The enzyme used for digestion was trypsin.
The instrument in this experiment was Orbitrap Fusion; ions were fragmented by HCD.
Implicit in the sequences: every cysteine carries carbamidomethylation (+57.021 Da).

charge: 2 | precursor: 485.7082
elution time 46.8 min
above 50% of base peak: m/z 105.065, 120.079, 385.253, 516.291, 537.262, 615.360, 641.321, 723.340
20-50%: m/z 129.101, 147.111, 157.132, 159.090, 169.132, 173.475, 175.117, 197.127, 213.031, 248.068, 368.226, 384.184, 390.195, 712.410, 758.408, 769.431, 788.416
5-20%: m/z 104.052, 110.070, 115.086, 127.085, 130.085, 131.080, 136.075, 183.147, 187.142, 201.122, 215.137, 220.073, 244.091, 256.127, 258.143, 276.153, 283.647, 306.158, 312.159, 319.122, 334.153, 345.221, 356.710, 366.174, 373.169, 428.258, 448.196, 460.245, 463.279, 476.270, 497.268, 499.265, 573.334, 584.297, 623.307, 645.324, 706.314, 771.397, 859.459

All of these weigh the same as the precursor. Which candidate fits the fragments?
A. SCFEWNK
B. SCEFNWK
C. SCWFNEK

It is C, SCWFNEK.

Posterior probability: 99%
Explained peaks: 120.079 immonium F, 129.101 y1-18, 130.085 y1-17, 147.111 y1, 159.090 immonium W, 220.073 a2, 248.068 b2, 258.143 y2-18, 276.153 y2, 373.169 y3-17, 390.195 y3, 448.196 internal-WFN, 537.262 y4, 706.314 y5-17, 723.340 y5